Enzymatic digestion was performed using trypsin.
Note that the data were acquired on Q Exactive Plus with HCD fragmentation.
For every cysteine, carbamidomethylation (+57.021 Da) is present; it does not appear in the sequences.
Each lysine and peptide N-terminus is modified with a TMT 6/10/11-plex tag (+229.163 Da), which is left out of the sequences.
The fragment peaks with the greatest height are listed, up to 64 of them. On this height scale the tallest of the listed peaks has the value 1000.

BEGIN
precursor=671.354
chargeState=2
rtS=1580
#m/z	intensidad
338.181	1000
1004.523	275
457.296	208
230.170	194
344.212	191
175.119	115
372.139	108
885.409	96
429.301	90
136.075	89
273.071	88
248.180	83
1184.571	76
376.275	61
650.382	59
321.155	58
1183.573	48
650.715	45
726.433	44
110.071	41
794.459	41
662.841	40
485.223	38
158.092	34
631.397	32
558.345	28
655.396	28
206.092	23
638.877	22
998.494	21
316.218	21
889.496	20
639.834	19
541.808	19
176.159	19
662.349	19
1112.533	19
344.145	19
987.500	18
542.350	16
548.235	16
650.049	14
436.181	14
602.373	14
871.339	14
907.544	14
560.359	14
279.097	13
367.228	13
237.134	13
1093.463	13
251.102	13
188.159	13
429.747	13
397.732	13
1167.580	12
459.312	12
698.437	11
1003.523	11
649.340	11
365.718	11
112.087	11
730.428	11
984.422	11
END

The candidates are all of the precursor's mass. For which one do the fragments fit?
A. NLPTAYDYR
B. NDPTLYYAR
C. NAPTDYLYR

Answer: A (NLPTAYDYR). b and y ions matched to peaks: 11 for A, 4 for B and 6 for C.

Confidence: 0.99
Explained peaks: immonium R-NH3 112.09, immonium Y 136.08, y1-NH3 158.09, y1 175.12, intact tag 230.17, int(YD-CO) 251.10, int(YD) 279.10, a1 316.22, y2-NH3 321.16, y2 338.18, b1 344.21, a2 429.30, y3-NH3 436.18, b2 457.30, int(PTAYD) 548.24, b4 655.40, precursor-H2O 2+ 662.35, precursor-NH3 2+ 662.84, a5 698.44, b5 726.43, y7 885.41, b6 889.50, b7-NH3 987.50, y8 998.49, b7 1004.52, b8 1167.58